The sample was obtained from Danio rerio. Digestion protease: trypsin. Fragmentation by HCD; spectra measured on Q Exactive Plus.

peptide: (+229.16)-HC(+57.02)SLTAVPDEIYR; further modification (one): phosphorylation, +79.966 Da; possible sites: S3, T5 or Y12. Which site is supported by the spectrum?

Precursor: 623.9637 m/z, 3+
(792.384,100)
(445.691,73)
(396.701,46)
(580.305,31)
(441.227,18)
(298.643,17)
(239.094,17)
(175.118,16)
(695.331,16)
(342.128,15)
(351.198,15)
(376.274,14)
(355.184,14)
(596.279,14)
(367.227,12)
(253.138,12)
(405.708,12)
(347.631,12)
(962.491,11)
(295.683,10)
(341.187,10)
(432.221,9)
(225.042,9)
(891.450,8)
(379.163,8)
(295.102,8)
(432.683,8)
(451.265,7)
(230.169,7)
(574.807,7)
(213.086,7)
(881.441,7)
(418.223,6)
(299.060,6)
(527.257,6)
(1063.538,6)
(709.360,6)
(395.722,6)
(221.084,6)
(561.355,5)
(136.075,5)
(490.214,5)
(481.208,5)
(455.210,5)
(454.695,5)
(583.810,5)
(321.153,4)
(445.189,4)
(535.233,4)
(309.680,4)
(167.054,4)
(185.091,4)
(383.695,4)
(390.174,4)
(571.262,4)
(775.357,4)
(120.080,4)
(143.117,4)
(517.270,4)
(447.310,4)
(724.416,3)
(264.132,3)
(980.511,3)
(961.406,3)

On the basis of b3^2+ at 347.631 and y9 at 1063.538, the site that fits is S3, not T5. ion(s): y4 at 580.305, y5 at 695.331 and y6 at 792.384 | fits: S3 | does not fit: Y12. It is on S3, making the peptide (+229.16)-HC(+57.02)S(+79.97)LTAVPDEIYR.

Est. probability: 99%
Assignments:
  136.08 imm Y
  175.12 y1
  185.09 int PD-28
  213.09 int PD
  230.17 whole tag
  264.13 b2^2+
  298.64 b3-98^2+
  321.15 y2-17
  342.13 int PDE
  347.63 b3^2+
  355.18 b4-98^2+
  367.23 b1
  405.71 b5-98^2+
  441.23 b6-98^2+
  445.69 b5-18^2+
  451.27 y3
  454.70 b5^2+
  455.21 int PDEI
  481.21 b6-18^2+
  490.21 b6^2+
  527.26 b2
  580.31 y4
  596.28 b3-98
  695.33 y5
  709.36 b4-98
  775.36 y6-17
  792.38 y6
  881.44 b6-98
  891.45 y7
  961.41 b6-18
  962.49 y8
  980.51 b7-98
  1063.54 y9